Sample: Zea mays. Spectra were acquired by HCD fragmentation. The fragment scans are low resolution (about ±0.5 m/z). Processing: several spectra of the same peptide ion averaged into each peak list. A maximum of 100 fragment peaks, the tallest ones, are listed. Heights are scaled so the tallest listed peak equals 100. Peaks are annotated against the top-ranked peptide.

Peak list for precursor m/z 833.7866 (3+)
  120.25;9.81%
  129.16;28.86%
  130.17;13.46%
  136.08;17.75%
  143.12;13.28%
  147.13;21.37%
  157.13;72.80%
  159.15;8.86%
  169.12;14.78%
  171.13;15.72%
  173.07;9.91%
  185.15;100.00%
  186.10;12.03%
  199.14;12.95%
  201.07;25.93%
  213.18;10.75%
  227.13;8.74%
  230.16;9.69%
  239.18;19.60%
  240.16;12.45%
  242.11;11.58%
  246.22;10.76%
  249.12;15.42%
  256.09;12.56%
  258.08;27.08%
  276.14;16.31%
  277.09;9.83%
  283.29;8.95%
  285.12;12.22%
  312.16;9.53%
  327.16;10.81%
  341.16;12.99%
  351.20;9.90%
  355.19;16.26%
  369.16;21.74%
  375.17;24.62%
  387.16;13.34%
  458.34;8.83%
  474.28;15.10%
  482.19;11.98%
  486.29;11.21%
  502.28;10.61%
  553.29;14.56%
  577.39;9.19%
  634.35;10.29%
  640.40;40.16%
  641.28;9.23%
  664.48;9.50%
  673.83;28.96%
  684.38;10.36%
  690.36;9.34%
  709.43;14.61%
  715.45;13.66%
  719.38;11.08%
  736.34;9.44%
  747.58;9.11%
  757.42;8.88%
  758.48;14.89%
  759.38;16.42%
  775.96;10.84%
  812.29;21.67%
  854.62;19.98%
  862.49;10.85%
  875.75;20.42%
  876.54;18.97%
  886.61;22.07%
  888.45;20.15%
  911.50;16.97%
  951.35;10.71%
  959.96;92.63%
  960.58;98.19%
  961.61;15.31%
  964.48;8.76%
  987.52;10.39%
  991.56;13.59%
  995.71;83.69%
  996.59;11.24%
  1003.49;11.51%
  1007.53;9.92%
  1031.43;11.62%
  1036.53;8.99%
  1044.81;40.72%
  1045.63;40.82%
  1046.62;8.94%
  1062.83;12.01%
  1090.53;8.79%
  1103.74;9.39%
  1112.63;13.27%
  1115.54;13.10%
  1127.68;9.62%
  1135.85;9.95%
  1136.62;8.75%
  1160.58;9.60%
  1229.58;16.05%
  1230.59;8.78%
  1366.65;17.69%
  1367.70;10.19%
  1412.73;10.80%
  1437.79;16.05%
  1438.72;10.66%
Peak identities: y1 147.13 | a2 199.14 | b2 227.13 | y2 276.14 | y3 375.17 | y4 474.28 | a6 553.29 | y19+++ 640.40 | y14++ or b15-H2O++ 719.38 | y7 759.38 | y15++ 775.96 | y8 888.45 | y18++ 911.50 | y19++ 959.96 | b20++ 964.48 | y9 987.52 | y20++ 995.71 | y21++ 1044.81 | b23-H2O++ 1103.74 | b23++ 1112.63 | y11 1115.54 | y12 1229.58 | y12 isotope 1230.59 | y13 1366.65 | y13 isotope 1367.70 | y14 or b15-H2O 1437.79
Best match: PEALVAPASLIAHNAGVEGEVVVEK [0.99]
PTMs: none; Theoretical neutral mass: 2498.3381 Da; Matched intensity: 32%; Cleavages seen: 17 of 24